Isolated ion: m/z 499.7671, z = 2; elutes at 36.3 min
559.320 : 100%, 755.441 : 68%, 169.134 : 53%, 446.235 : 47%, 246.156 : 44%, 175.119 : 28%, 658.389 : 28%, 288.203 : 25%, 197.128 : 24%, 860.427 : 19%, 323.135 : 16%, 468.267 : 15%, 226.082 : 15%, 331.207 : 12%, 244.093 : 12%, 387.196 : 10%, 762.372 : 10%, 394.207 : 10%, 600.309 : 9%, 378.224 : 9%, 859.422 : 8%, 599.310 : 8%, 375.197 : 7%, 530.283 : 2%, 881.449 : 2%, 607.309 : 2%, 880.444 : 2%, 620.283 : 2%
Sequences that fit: {"ENPVIAEAR": "99%"}
Mods: none | Calculated mass: 997.5193 Da | Mass error: +0.4 ppm | Share of listed intensity explained: 77% | Protein: coagulation factor Xa (f10, A0A1S3MXE9) | Position in protein: 224-232 | Stretches of unproven order: E1-N2
Annotated peaks:
559.320 : 100% (y(5)+), 755.441 : 68% (y(7)+), 169.134 : 53% (PV-CO internal), 446.235 : 47% (y(4)+), 246.156 : 44% (y(2)+), 175.119 : 28% (y(1)+), 658.389 : 28% (y(6)+), 288.203 : 25% (unknown), 197.128 : 24% (PV internal), 860.427 : 19% (unknown), 323.135 : 16% (b(3)-H2O+), 468.267 : 15% (unknown), 226.082 : 15% (b(2)-H2O+), 331.207 : 12% (unknown), 244.093 : 12% (b(2)+), 387.196 : 10% (unknown), 762.372 : 10% (unknown), 394.207 : 10% (unknown), 600.309 : 9% (unknown), 378.224 : 9% (y(7)++), 859.422 : 8% (unknown), 599.310 : 8% (unknown), 375.197 : 7% (y(3)+), 530.283 : 2% (unknown), 881.449 : 2% (unknown), 607.309 : 2% (b(6)-NH3+), 880.444 : 2% (unknown), 620.283 : 2% (unknown)
Probable second peptide in the scan: VKEDYPYMHGVR, 3+, precursor 498.58. Ions: y(3)+ 331.207, y(4)+ 468.267, y(5)+ 599.310, y(6)+ 762.372, y(7)+ 859.422

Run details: Origin (species): Salmo salar. The sample: material: blood plasma. Digested with trypsin. Note that the instrument was Q Exactive.